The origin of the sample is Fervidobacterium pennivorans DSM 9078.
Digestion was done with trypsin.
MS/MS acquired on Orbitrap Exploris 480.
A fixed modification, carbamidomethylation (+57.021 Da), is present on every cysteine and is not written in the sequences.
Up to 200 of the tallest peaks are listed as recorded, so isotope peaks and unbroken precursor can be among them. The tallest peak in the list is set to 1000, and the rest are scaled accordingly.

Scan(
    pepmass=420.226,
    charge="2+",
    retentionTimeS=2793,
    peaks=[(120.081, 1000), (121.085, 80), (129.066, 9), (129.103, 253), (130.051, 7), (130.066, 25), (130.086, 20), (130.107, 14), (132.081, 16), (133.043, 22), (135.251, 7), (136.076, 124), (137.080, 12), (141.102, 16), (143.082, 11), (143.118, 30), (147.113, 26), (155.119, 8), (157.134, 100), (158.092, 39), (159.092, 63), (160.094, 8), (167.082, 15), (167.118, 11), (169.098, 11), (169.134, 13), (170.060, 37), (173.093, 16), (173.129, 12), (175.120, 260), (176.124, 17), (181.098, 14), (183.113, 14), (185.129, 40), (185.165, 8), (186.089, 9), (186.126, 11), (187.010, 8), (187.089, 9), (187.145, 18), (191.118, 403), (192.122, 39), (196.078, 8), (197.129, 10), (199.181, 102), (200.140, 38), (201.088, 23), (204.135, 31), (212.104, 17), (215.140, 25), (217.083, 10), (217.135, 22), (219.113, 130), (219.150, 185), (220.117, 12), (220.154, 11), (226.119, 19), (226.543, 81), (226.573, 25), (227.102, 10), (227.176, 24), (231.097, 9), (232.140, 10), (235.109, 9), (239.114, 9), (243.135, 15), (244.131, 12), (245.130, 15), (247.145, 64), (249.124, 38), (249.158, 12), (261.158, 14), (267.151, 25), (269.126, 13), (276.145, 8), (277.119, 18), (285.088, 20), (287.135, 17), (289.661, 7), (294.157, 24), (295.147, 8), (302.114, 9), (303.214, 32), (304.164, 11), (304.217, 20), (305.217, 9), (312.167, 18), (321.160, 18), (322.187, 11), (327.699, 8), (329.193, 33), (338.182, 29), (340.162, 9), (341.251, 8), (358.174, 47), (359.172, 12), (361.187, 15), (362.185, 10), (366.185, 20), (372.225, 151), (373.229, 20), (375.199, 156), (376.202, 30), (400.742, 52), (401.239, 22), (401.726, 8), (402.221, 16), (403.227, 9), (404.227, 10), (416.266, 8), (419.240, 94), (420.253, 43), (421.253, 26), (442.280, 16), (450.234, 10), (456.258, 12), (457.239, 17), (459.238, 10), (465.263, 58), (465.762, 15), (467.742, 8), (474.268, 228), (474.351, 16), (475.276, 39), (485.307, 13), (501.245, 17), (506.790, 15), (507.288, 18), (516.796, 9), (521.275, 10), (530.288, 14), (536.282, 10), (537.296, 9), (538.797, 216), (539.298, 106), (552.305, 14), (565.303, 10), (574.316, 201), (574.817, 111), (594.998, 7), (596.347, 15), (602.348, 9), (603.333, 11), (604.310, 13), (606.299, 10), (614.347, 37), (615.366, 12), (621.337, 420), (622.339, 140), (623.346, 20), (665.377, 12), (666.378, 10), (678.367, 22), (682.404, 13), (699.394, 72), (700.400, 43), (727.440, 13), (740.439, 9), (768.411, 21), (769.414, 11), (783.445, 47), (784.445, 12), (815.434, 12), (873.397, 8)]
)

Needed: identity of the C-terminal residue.
R = arginine.

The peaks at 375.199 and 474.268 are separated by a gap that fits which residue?
Gap of 99.069 observed, consistent with residue mass 99.068 for valine (V).

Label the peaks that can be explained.
175.120 is y1+ +R | 304.164 is y2+ +E | 375.199 is y3+ +A | 474.268 is y4+ +V | 621.337 is y5+ +F | 768.411 is y6+ +F | 219.113 is b2+ +AF | 366.185 is b3+ +F | 536.282 is b5+ +VA | 158.092 is y1-NH3+ | 287.135 is y2-NH3+ | 358.174 is y3-NH3+ | 456.258 is y4-H2O+ | 457.239 is y4-NH3+ | 603.333 is y5-H2O+ | 604.310 is y5-NH3+ | 191.118 is a2+ | 338.182 is a3+ | 173.093 is AE-CO internal | 201.088 is AE internal | 219.150 is FV-CO internal | 247.145 is FV internal | 267.151 is FF-CO internal | 295.147 is FF internal | 120.081 is imm(F) | 121.085 is imm(F) 13C | 176.124 is y1+ 13C | 192.122 is a2+ 13C | 220.117 is b2+ 13C | 220.154 is FV-CO internal 13C | 376.202 is y3+ 13C | 475.276 is y4+ 13C | 622.339 is y5+ 13C | 623.346 is y5+ 13C2 | 769.414 is y6+ 13C

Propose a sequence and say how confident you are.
{"AFFVAER": 0.99}

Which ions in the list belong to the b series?
b2, b3 and b5.

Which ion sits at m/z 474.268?
The peak at m/z 474.268 belongs to y4+, i.e. the last 4 residues (VAER), charge 1+.